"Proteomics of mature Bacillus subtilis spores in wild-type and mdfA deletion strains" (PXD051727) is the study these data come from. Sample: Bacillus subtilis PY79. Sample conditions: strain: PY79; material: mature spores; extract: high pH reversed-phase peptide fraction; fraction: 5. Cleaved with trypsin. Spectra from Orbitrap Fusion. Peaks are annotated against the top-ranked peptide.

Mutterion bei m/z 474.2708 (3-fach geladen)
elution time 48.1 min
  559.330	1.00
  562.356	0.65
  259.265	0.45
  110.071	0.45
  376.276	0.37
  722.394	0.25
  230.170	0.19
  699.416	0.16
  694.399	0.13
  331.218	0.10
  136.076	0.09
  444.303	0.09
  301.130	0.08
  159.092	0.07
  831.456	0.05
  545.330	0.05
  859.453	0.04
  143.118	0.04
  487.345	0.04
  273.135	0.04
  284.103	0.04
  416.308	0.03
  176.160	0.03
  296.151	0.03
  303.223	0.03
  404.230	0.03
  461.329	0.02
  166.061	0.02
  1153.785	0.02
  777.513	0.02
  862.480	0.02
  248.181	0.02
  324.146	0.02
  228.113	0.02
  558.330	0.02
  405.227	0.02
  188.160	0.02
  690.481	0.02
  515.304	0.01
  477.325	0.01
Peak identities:
- imm. H, 110.07
- imm. Y, 136.08
- imm. W, 159.09
- whole tag, 230.17
- internal YH-CO, 273.14
- internal HW-CO, 296.15
- internal YH, 301.13
- a1, 303.22
- internal HW, 324.15
- b1, 331.22
- y1, 376.28
- a2, 416.31
- b2, 444.30
- y2-NH3, 545.33
- b3, 559.33
- y2, 562.36
- a4, 694.40
- y3, 699.42
- b4, 722.39
- a5, 831.46
- b5, 859.45
- y4, 862.48
Putative peptide: [TMT6plex]-TIDYHWK[TMT6plex] (99%)
Precursor error: -0.7 ppm
Matched intensity: 82%
Bonds covered: 6 of 6
Source protein: Spore coat protein B (cotB, P07789)
Position in protein: 371-377
Taxon: Bacillus subtilis
Observed mass: 1419.791 Da
Residues whose order the peaks leave open: none